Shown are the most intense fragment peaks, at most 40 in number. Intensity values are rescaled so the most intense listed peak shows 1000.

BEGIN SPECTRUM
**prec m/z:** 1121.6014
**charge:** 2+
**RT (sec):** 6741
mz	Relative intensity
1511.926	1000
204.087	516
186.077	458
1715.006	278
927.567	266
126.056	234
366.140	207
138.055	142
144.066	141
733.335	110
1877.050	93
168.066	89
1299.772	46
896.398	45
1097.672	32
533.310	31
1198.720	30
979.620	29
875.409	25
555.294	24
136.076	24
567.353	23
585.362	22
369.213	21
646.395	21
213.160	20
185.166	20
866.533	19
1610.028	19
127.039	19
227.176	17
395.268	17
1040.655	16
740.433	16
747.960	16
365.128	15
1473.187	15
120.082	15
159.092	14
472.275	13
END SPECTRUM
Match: VLTTGLPALISWIK and O-linked sugar of composition HexNAc2Hex2 (+730.264 Da), position not fixed by the fragments, probability 0.90
Precursor neutral mass: 2241.188 Da
Identified fragments:
138.055,oxonium HexNAc fragment
144.066,oxonium HexNAc fragment
159.092,immonium W
168.066,oxonium HexNAc-2H2O
185.166,a2
186.077,oxonium HexNAc-H2O
204.087,oxonium HexNAc
213.160,b2
227.176,internal LI
366.140,oxonium HexHexNAc
369.213,internal TGLP
395.268,internal LPAL
472.275,b5
533.310,y4
567.353,b6-H2O
585.362,b6
646.395,y5
866.533,b9
927.567,y8
979.620,b10
1040.655,y9
1097.672,y10
1198.720,y11
1299.772,y12
1511.926,Y0
1715.006,Y1

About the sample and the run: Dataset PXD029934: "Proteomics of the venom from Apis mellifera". The sample was prepared from Apis mellifera. Conditions of this sample: material: crude venom. Proteolytic enzyme: trypsin. The mass spectrometer used for acquisition was Q Exactive HF-X.